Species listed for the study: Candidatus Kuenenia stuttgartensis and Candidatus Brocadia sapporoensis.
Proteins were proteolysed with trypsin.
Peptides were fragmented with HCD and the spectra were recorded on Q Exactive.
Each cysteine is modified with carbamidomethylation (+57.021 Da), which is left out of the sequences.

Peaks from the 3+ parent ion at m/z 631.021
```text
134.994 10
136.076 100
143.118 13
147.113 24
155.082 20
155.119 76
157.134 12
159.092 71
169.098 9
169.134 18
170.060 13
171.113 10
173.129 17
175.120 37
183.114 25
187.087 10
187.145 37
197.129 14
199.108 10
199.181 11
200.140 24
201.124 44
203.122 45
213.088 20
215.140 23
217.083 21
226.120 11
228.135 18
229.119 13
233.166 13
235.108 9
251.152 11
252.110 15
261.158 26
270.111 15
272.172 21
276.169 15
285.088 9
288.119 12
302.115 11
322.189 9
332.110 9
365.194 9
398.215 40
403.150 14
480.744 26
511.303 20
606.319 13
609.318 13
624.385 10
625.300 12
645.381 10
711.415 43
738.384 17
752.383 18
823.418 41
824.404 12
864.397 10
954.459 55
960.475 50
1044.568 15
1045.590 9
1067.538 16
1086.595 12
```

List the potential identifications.
#1 KGEFYLTDIISILHNK | 99%

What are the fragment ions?
ion	m/z
immonium Y	136.076
y_1	147.113
b_2-NH3	169.098
y_2	261.158
internal-LHN	365.194
y_3	398.215
y_4	511.303
y_5	624.385
b_5	625.300
y_6	711.415
b_6	738.384
b_8	954.459
b_9	1067.538

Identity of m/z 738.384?
You are looking at b_6 at m/z 738.384, which corresponds to the first 6 residues (KGEFYL), charge 1+.

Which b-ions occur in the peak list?
b5, b6, b8 and b9.